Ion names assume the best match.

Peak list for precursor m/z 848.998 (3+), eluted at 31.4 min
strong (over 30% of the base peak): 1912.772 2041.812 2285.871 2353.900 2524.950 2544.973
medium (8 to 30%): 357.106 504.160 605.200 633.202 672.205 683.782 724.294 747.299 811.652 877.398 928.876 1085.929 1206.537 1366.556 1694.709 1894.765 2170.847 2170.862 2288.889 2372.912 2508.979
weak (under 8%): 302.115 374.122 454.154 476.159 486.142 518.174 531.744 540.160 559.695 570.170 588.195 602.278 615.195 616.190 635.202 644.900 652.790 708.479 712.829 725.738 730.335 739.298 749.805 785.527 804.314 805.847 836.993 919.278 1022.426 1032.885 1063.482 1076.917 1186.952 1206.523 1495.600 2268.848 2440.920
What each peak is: b4-H2O 357.11 | internal-DEE 374.12 | a5 476.16 | b5-H2O 486.14 | b5 504.16 | y9 2+ 531.74 | y5 602.28 | a6 605.20 | b6-H2O 615.20 | b6 633.20 | b7-H2O 672.21 | y12 2+ 683.78 | y6 730.34 | y13-H2O 2+ 739.30 | y7 877.40 | b9-H2O 919.28 | y19-H2O 2+ 1076.92 | y19 2+ 1085.93 | y21 2+ 1186.95 | y11 1206.54 | y12 1366.56 | y13 1495.60 | y17-H2O 1894.77 | y17 1912.77 | y18 2041.81 | y19 2170.86 | y20-NH3 2268.85 | y20 2285.87 | y21 2372.91 | precursor 2544.97
Top hit: DGSDEEGC[+57.0215]SLEC[+57.0215]GSGQFQC[+57.0215]THGK (firm)
Chemical formula: C98H149N31O43S3
Share of listed intensity explained: 64%
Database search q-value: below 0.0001

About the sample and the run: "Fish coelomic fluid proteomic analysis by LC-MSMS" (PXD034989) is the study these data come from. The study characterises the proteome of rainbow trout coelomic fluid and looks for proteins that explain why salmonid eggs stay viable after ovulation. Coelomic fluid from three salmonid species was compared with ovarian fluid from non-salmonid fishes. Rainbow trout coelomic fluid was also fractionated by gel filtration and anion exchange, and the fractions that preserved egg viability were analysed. Cleavage enzyme: trypsin. Spectra from timsTOF Pro.